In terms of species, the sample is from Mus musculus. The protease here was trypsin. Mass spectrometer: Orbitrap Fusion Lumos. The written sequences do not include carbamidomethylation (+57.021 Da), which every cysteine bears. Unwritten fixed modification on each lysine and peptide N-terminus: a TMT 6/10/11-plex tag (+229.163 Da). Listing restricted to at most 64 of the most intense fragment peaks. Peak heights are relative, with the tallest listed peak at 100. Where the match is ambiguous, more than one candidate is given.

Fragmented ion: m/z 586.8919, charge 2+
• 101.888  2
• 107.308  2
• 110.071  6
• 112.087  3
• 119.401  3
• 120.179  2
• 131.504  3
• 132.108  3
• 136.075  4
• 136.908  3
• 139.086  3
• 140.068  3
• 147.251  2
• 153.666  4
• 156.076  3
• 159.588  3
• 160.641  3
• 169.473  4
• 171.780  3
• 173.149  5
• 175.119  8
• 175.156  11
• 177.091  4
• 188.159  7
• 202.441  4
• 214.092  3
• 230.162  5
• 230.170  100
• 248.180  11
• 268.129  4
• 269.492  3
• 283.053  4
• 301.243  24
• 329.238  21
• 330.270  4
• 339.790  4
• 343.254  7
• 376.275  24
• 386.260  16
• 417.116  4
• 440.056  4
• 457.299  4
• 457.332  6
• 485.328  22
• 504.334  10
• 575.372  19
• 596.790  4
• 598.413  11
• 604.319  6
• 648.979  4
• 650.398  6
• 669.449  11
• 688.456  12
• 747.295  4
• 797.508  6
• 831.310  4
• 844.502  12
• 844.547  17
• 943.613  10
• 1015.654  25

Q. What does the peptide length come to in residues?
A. Peptide length = 7 residues.

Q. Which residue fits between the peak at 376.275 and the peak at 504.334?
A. That is a gap of 128.059, so it matches glutamine (Q) (residue mass 128.059).

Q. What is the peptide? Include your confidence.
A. VGVLAQK
Posterior probability: 99%

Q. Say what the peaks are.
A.
ion	m/z
cleaved tag	230.170
a1	301.243
y1	376.275
b3	485.328
b1	329.238
y3	575.372
y6	844.547
b2	386.260
y4	688.456
b4	598.413
b5	669.449
y2	504.334
b6	797.508
a3	457.332

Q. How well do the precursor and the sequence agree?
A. The theoretical value, m/z 586.8920, yields a relative error of -0.2 ppm.

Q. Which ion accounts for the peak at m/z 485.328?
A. At m/z 485.328 the ion is b3, which denotes the first 3 residues (VGV), charge 1+.